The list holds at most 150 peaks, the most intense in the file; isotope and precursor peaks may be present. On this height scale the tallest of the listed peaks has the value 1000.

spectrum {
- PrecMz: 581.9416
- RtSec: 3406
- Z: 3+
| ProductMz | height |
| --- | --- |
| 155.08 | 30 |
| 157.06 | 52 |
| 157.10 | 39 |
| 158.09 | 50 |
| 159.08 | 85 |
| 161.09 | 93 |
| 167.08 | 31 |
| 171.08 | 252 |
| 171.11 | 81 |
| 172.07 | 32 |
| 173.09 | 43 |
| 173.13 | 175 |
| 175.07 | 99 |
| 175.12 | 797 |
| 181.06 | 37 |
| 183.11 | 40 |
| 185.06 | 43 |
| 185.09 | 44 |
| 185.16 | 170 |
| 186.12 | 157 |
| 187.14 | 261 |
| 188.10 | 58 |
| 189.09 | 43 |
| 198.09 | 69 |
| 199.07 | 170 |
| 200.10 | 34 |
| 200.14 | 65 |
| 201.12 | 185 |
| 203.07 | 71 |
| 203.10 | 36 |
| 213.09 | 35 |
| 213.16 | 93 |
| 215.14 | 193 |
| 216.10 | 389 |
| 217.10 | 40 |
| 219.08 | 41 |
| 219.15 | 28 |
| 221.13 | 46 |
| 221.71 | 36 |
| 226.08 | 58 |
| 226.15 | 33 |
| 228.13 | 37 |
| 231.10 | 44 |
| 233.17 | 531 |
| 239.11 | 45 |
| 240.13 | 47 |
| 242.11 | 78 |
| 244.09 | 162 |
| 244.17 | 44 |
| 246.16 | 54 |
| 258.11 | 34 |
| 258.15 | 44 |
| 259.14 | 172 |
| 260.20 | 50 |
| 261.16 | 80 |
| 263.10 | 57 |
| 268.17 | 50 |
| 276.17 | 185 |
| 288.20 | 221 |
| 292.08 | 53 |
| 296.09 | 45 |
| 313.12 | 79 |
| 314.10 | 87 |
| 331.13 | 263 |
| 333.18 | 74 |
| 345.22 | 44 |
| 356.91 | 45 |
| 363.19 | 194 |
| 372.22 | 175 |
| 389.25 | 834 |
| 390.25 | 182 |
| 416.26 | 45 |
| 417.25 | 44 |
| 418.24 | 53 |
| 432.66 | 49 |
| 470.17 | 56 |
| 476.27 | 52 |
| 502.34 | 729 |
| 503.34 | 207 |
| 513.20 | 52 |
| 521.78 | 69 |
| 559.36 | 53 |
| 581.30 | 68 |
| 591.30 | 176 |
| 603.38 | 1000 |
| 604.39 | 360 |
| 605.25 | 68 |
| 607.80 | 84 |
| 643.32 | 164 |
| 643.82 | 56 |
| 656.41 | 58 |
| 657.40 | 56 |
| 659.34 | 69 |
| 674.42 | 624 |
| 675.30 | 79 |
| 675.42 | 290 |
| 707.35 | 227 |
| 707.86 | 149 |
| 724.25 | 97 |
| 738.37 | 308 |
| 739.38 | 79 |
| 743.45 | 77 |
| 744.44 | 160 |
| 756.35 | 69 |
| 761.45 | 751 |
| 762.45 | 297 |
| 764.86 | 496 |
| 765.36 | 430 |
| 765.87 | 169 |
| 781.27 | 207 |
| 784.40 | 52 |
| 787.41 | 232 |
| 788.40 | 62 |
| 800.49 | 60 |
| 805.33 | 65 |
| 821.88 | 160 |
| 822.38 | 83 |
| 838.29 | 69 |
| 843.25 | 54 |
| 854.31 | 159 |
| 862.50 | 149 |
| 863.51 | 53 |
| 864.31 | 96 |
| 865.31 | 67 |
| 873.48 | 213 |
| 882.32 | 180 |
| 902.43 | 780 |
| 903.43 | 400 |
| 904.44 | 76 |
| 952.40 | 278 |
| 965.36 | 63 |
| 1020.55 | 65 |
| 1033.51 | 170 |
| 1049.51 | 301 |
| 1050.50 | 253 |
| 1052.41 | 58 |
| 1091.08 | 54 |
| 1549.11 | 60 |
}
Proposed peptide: TNDQAGDGTTSATILTR, carrying a sodium ion in place of a proton (+21.982 Da) at an undetermined site
Estimated probability: 0.90
Assigned peaks:
* 175.12 = y1+
* 276.17 = y2+
* 389.25 = y3+
* 502.34 = y4+
* 603.38 = y5+
* 674.42 = y6+
* 761.45 = y7+
* 862.50 = y8+
* 607.80 = y12++
* 643.32 = y13++
* 707.35 = y14++
* 764.86 = y15++
* 821.88 = y16++
* 216.10 = b2+
* 331.13 = b3+
* 724.25 = b7+
* 781.27 = b8+
* 882.32 = b9+
* 158.09 = y1-NH3+
* 259.14 = y2-NH3+
* 372.22 = y3-NH3+
* 186.12 = y3-H2O++
* 656.41 = y6-H2O+
* 657.40 = y6-NH3+
* 743.45 = y7-H2O+
* 756.35 = y15-NH3++
* 198.09 = b2-H2O+
* 199.07 = b2-NH3+
* 313.12 = b3-H2O+
* 314.10 = b3-NH3+
* 864.31 = b9-H2O+
* 965.36 = b10-H2O+
* 188.10 = a2+
* 155.08 = internal-AT-H2O
* 159.08 = internal-GT
* 161.09 = internal-TS-CO
* 171.08 = internal-TS-H2O
* 173.09 = internal-AT
* 185.09 = internal-TT-H2O
* 187.14 = internal-TI-CO
* 189.09 = internal-TS
* 200.10 = internal-QA
* 203.10 = internal-TT
* 215.14 = internal-TI
* 244.09 = internal-DQ
* 296.09 = internal-D(+21.98)GT
* 217.10 = b2+ isotope
* 390.25 = y3+ isotope
* 503.34 = y4+ isotope
* 604.39 = y5+ isotope
* 643.82 = y13++ isotope
* 675.42 = y6+ isotope
* 762.45 = y7+ isotope
* 765.36 = y15++ isotope
* 765.87 = y15++ 2nd isotope
* 822.38 = y16++ isotope
* 865.31 = b9-H2O+ isotope

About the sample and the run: Proteolysis was carried out with trypsin. Spectra were acquired by HCD fragmentation; the instrument was Q Exactive.